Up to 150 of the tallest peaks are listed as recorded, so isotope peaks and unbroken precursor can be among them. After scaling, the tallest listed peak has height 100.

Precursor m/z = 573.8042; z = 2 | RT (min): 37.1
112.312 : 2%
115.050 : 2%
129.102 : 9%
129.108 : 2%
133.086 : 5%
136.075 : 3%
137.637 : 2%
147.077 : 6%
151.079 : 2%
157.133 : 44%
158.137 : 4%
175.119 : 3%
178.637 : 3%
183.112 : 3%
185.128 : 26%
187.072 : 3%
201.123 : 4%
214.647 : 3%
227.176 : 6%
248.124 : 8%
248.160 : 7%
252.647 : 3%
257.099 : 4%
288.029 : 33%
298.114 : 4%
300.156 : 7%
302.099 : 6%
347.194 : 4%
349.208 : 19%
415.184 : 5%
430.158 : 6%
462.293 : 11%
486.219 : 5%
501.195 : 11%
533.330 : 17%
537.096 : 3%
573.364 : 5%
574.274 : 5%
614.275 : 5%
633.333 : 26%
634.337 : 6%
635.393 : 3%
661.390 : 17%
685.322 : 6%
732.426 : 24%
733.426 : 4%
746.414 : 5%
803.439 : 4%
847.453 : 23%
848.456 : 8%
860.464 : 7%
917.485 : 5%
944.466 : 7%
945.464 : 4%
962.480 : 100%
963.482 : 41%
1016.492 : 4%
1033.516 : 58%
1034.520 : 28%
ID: LADDAQALTTK
Confidence: 99%
Modified residues: none; Molecular formula: C48H83N13O19; Mass error: +0.9 ppm; Matched intensity: 73%; Protein's organism: Streptococcus pneumoniae; Neutral mass: 1145.594 Da; Stretches of unproven order: T10-K11
What each peak is: 129.102 y1-18 | 157.133 a2 | 158.137 a2 iso1 | 185.128 b2 | 187.072 int AD | 248.160 y2 | 300.156 b3 | 302.099 int ADD | 349.208 y3 | 415.184 b4 | 430.158 int DDAQ | 462.293 y4 | 486.219 b5 | 533.330 y5 | 614.275 b6 | 661.390 y6 | 685.322 b7 | 732.426 y7 | 733.426 y7 iso1 | 847.453 y8 | 848.456 y8 iso1 | 944.466 y9-18 | 945.464 y9-18 iso1 | 962.480 y9 | 963.482 y9 iso1 | 1016.492 y10-17 | 1033.516 y10 | 1034.520 y10 iso1

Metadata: The sample comes from Streptococcus pneumoniae. Conditions of this sample: strain: CCUG 17113; material: intact cells (surface-shaved peptides); medium: Columbia agar with 5% horse blood; time: 18 h (stationary phase); extract: trypsin surface shaving; method: Orbitrap Fusion Lumos, DDA. Enzyme: trypsin.